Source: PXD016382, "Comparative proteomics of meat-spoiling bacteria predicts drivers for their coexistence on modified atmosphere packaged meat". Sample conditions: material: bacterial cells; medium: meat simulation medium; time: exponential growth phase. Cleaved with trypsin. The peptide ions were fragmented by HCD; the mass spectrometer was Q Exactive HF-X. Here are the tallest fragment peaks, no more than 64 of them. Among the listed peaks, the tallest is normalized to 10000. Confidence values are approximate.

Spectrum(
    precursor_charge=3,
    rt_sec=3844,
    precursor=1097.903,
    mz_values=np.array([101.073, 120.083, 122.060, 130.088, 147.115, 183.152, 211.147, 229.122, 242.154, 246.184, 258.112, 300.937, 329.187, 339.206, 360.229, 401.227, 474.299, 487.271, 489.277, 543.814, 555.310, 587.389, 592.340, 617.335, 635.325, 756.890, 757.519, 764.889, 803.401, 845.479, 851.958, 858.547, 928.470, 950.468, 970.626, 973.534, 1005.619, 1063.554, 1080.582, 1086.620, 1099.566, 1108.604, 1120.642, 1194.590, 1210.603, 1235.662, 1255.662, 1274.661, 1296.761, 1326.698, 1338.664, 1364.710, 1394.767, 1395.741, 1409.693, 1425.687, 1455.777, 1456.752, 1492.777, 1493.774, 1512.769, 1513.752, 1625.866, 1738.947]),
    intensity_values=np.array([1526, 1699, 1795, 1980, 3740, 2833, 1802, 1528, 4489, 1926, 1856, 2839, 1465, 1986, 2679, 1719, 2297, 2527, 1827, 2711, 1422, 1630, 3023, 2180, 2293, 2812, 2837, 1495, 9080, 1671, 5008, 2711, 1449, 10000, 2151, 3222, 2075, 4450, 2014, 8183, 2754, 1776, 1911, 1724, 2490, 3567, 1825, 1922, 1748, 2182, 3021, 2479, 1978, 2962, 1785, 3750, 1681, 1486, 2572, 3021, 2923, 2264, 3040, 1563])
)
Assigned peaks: y1 147.115, y2 246.184, y3 360.229, y4 489.277, y5 617.335, y7 803.401, y8 950.468, y9 1063.554, y10 1210.603, y12 1338.664, y13 1425.687, b4 401.227, b11 1108.604, b12 1255.662, b13 1326.698, b15 1512.769, b15++ 756.890, b16 1625.866, b17 1738.947, y1-NH3 130.088, y12-CH4SO 1274.661, y28-H2O++ 1493.774, internal-AEG 258.112, internal-LQS 329.187, immonium Q 101.073, immonium F 120.083
Putative IDs:
  MVGIILASHGEFAEGILQSGAM[+15.9949]IFGEQENVK (0.99)
Modified residues: oxidation on M22
Monoisotopic mass: 3290.6315 Da
Explained intensity: 45%
Cleavages seen: 18 of 30
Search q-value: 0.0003
Order not shown by the fragments: M1-I4, I5-E11, E14-G15, G20-A21, G25-E26